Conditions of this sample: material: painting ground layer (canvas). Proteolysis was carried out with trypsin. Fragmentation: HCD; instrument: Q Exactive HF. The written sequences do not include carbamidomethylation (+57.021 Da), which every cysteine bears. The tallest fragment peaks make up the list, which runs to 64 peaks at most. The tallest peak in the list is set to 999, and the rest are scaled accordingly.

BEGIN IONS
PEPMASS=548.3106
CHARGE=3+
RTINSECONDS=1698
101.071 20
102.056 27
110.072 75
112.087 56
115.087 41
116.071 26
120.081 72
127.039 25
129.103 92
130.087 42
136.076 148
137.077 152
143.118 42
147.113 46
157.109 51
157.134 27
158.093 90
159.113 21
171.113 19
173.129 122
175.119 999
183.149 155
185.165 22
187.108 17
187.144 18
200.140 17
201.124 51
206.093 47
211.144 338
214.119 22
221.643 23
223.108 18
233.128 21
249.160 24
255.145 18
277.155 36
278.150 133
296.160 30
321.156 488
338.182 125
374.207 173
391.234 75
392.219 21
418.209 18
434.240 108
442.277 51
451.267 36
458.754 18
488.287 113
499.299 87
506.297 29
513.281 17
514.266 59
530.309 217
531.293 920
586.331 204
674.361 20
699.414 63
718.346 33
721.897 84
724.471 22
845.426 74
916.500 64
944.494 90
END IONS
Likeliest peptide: TVNRPYGGVLSGPAVR, 90%
Error: +9.0 ppm; Matched intensity: 37%; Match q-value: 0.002; Residues whose order the peaks leave open: T1-V2, N3-G8, P13-V15
Annotated peaks: 175.119 y1 | 442.277 y4 | 221.643 y4^2+ | 499.299 y5 | 586.331 y6 | 699.414 y7 | 721.897 y14^2+ | 201.124 b2 | 845.426 b8 | 944.494 b9 | 157.109 y1-H2O | 158.093 y1-NH3 | 391.234 y8-NH3^2+ | 173.129 a2 | 916.500 a9 | 214.119 int. GGV | 112.087 imm. R-NH3 | 136.076 imm. Y